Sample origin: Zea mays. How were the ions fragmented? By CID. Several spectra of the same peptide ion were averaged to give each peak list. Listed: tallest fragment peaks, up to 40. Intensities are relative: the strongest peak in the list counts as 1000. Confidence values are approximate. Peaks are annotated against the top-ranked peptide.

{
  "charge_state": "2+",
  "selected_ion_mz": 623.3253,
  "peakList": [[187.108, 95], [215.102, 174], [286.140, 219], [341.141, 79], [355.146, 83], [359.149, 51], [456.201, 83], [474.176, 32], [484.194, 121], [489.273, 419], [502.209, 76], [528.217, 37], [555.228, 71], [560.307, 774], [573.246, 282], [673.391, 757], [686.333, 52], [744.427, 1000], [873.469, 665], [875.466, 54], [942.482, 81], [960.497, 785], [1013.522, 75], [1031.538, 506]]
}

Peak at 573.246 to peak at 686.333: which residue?
Here the gap is 113.087, a match for leucine or isoleucine (L/I) with its residue mass of 113.084.

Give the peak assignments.
y8: 744.427
y10: 960.497
y6: 560.307
y7: 673.391
y9: 873.469
y11: 1031.538
y5: 489.273
b6: 573.246
b3: 286.140
b2: 215.102
b5-H2O: 484.194
a2: 187.108
y10-H2O: 942.482
b5: 502.209
y11-H2O: 1013.522
b7: 686.333
internal ASEA: 359.149

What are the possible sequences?
1. DVASEALASVAGR (confidence 99%)

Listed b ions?
b2, b3, b5, b6 and b7.

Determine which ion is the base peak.
Ion: y8. m/z: 744.427. Corresponds to the last 8 residues (ALASVAGR), charge 1+.